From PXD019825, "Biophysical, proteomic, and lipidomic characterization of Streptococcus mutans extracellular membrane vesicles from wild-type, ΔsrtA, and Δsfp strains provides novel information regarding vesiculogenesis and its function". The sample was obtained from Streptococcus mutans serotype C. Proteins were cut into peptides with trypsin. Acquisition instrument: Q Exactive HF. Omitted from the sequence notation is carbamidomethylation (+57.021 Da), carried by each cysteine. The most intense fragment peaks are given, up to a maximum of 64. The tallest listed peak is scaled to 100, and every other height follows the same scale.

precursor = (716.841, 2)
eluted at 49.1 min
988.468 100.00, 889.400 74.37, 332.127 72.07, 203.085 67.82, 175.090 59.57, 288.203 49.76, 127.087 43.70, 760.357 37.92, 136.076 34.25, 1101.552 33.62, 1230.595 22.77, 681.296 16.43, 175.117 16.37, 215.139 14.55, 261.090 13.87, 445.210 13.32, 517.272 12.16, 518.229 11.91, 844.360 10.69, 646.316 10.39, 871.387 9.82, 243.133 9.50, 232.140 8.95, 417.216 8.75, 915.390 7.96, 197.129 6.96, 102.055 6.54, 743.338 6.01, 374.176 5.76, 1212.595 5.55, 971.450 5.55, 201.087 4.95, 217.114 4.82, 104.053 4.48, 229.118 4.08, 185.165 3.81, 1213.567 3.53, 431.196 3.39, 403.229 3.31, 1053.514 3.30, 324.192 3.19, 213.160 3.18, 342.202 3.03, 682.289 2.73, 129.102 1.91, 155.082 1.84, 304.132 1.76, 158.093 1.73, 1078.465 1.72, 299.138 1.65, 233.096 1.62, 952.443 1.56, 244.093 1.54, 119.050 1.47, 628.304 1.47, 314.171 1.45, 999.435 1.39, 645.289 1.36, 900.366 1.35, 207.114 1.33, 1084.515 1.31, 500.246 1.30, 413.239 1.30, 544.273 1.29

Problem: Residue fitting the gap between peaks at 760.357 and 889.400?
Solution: Subtraction gives 129.043, which matches the residue mass of glutamate (E) (129.043).

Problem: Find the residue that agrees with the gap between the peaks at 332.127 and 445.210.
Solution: Delta = 113.083; match: leucine or isoleucine (L/I) (residue mass 113.084).

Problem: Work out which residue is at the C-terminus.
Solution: R = arginine.

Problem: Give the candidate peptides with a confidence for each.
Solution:
- AMEIVENENDLR | very strong

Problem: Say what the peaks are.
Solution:
- y1 +R, 175.117
- y2 +L, 288.203
- y3 +D, 403.229
- y4 +N, 517.272
- y5 +E, 646.316
- y6 +N, 760.357
- y7 +E, 889.400
- y8 +V, 988.468
- y9 +I, 1101.552
- y10 +E, 1230.595
- b2 +AM, 203.085
- b3 +E, 332.127
- b4 +I, 445.210
- y1-NH3, 158.093
- y4-NH3, 500.246
- y5-H2O, 628.304
- y6-NH3, 743.338
- y7-H2O, 871.387
- y8-NH3, 971.450
- y9-NH3, 1084.515
- y10-NH3, 1213.567
- a2, 175.090
- a3, 304.132
- a4, 417.216
- int IV-CO, 185.165
- int IV, 213.160
- int EI-CO, 215.139
- int VE, 229.118
- int ME-CO, 233.096
- int EI, 243.133
- int EN, 244.093
- int ME, 261.090
- int EIV-H2O, 324.192
- int EIV, 342.202
- int MEI, 374.176
- immonium E, 102.055
- immonium M, 104.053